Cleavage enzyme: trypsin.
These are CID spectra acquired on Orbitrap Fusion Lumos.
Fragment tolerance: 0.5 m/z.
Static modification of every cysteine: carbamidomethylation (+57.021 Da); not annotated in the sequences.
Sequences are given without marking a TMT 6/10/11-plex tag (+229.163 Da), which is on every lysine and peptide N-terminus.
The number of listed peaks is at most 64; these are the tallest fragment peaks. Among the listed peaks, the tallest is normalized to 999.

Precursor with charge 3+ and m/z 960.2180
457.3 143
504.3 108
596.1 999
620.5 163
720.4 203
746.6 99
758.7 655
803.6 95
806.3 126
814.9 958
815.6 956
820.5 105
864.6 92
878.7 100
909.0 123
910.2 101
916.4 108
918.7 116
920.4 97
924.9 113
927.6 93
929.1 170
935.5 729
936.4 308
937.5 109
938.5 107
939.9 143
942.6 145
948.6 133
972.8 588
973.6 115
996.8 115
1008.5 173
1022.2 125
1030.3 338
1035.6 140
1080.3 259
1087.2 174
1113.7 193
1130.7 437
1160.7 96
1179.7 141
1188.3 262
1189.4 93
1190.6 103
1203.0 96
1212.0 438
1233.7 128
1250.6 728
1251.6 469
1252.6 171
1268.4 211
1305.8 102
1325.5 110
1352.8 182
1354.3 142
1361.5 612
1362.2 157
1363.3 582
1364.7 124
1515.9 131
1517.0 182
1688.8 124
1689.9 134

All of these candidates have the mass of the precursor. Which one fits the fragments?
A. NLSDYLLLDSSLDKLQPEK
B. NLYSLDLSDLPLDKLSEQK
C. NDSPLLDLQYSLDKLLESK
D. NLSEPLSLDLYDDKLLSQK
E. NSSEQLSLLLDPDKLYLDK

Option B: NLYSLDLSDLPLDKLSEQK. Tally of matched b and y ions: 10 for A, 23 for B, 3 for C, 6 for D and 3 for E.

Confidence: confident
Fragment matches: 457.3 -> b2; 504.3 -> y2; 596.1 -> y6++; 620.5 -> b3; 720.4 -> y4; 758.7 -> y9++; 814.9 -> y10++; 820.5 -> b5; 916.4 -> y12++; 935.5 -> b6; 936.4 -> b6 isotope; 972.8 -> y13++; 1030.3 -> y14++; 1080.3 -> b15++; 1188.3 -> b17++; 1190.6 -> y6; 1212.0 -> y17++; 1250.6 -> b9; 1251.6 -> b9 isotope; 1268.4 -> y18++; 1305.8 -> y7; 1515.9 -> y9; 1688.8 -> b13; 1689.9 -> b13 isotope